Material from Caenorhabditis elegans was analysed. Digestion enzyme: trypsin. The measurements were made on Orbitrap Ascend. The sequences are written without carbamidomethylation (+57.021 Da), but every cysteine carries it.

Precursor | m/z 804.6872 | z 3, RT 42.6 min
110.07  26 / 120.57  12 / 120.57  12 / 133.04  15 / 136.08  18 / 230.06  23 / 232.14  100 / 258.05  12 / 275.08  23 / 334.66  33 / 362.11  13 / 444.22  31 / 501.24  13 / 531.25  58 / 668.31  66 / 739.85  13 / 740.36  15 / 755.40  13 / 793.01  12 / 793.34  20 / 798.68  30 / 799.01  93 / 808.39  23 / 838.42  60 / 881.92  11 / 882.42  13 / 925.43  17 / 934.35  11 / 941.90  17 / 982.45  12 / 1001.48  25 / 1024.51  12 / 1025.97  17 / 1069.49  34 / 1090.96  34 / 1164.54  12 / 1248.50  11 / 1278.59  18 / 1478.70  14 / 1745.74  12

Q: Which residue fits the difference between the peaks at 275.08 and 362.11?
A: Gap of 87.03 observed, consistent with residue mass 87.03 for serine (S).

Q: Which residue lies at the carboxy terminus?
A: The residue is arginine (R).

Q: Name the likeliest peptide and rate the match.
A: CNSSNSFHSLNYYGIHSPDGR
Est. probability: 0.99
Next best: -

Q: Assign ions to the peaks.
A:
  232.14 y2
  799.01 prec-NH3^3
  668.31 y6
  838.42 y8
  531.25 y5
  1069.49 y19^2
  1090.96 b19^2
  334.66 y6^2
  444.22 y4
  798.68 prec-H2O^3
  110.07 immonium H
  1001.48 y9
  808.39 y14^2
  275.08 b2
  1278.59 y11
  136.08 immonium Y
  1025.97 y18^2
  925.43 y16^2
  740.36 y13^2 M+1
  133.04 a1
  1478.70 y13
  362.11 b3
  739.85 y13^2
  501.24 y9^2
  882.42 y15^2 M+1
  982.45 y17^2
  1164.54 y10
  258.05 b2-NH3
  1248.50 b11
  934.35 b8
  881.92 y15^2

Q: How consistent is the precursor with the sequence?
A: Calculated m/z: 804.6856; error: +2.0 ppm.

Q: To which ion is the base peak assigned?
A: The ion observed at m/z 232.14 is y2. It represents the last 2 residues (GR), charge 1+.

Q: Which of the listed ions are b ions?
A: b2, b3, b8, b11 and b19.